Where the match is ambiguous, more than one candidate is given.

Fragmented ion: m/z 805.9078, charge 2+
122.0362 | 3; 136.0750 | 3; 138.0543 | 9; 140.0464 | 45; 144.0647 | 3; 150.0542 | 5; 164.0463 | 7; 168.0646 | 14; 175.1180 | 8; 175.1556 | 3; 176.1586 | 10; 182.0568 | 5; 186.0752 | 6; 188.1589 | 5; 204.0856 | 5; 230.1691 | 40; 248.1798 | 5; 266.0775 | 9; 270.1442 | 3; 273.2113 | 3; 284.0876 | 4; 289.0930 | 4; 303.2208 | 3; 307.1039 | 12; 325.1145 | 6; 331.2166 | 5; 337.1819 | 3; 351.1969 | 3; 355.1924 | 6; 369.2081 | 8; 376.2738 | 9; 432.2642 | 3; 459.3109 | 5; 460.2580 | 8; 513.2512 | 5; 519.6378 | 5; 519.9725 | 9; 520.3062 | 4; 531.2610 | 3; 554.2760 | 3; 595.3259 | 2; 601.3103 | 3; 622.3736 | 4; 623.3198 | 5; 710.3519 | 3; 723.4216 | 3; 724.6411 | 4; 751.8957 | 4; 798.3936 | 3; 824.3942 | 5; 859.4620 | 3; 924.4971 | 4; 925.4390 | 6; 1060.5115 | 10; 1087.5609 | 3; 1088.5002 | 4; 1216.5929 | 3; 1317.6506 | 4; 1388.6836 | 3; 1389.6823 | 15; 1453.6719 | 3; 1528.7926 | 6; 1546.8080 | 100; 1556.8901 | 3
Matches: {"[TMT6plex]-TEYSNTYM[Oxidation]K[TMT6plex]": 0.90}
Chemical formula: C65[13C]8H113N13[15N]2O23S | Calculated mass: 1609.8064 Da | Backbone bonds with an ion: 8 of 8
Annotation: 230.17 is cleaved tag, 1060.51 is a7, 376.27 is y1, 460.26 is b2, 925.44 is b6, 331.22 is b1, 623.32 is b3, 824.39 is b5, 459.31 is y2-CH4SO, 1088.50 is b7, 924.50 is y6-CH4SO, 622.37 is y3-CH4SO, 1087.56 is y7-CH4SO, 303.22 is a1, 136.08 is imm. Y, 432.26 is a2, 710.35 is b4, 1216.59 is y8-CH4SO, 723.42 is y4-CH4SO, 595.33 is a3

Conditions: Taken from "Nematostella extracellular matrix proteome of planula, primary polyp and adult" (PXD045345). The biological source of the sample is Nematostella vectensis. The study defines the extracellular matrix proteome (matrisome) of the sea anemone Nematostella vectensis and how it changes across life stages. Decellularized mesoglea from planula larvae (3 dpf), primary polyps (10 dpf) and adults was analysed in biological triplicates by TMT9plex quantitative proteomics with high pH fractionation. Conditions of this sample: material: decellularized mesoglea (extracellular matrix). Enzyme: trypsin. The mass spectrometer was Q Exactive.